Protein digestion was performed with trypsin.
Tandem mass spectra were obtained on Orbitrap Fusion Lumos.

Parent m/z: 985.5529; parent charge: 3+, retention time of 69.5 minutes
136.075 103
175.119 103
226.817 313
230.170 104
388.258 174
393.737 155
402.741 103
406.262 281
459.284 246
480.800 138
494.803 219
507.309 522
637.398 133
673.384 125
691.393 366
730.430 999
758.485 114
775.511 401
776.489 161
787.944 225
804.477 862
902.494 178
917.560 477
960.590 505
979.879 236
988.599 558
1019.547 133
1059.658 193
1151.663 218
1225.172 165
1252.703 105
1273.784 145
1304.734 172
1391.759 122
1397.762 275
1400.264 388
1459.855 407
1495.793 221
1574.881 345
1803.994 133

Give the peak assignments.
ion	m/z
y(1)	175.119
y(4)	775.511
y(4) 2+	388.258
y(6)	960.590
y(6) 2+	480.800
y(7)	1059.658
y(9)	1273.784
y(9) 2+	637.398
y(11)	1459.855
y(11) 2+	730.430
y(12)	1574.881
y(12) 2+	787.944
y(14)	1803.994
y(14) 2+	902.494
y(16) 2+	1019.547
b(1)	406.262
b(2)	507.309
b(4)	691.393
b(5)	804.477
b(6)	917.560
b(7)	988.599
b(8)	1151.663
b(9)	1252.703
b(11)	1495.793
y(4)-NH3	758.485
b(4)-H2O	673.384
precursor-NH3 3+	979.879
immonium Y	136.075

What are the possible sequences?
#1 [+304.2071]-TTPSIIAYTQDGETLVGQPAK[+304.2071]R 99%

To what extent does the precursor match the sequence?
A theoretical m/z of 985.5529 puts the error at 0.0 ppm.

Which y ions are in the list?
y1, y4, y6, y7, y9, y11, y12, y14 and y16.

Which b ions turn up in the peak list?
b1, b2, b4, b5, b6, b7, b8, b9 and b11.